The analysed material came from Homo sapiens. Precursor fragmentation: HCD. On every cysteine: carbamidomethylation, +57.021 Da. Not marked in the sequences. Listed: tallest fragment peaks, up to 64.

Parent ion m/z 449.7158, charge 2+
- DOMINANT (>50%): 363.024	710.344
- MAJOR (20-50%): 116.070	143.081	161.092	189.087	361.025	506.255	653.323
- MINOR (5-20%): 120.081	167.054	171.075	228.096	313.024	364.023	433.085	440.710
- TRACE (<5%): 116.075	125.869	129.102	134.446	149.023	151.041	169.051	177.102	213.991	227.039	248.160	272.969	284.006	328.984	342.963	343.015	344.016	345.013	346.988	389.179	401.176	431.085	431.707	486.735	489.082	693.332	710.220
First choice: STGFGSNTK (almost certain, 98%)
Modifications: none
Formula: C37H59N11O15
Calculated mass: 897.4192 Da
Error: -2.4 ppm
Explained intensity: 46%
Bonds covered: 4 of 8
Taxon: Homo sapiens
Order taken from the database: S1-T2, G5-N7, T8-K9
Peak labels: imm. F = 120.08; y1-18 = 129.10; a2 = 161.09; b2-18 = 171.08; b2 = 189.09; b3-18 = 228.10; y2 = 248.16; precursor-18^2+ = 440.71; y5 = 506.26; y6 = 653.32; y7 = 710.34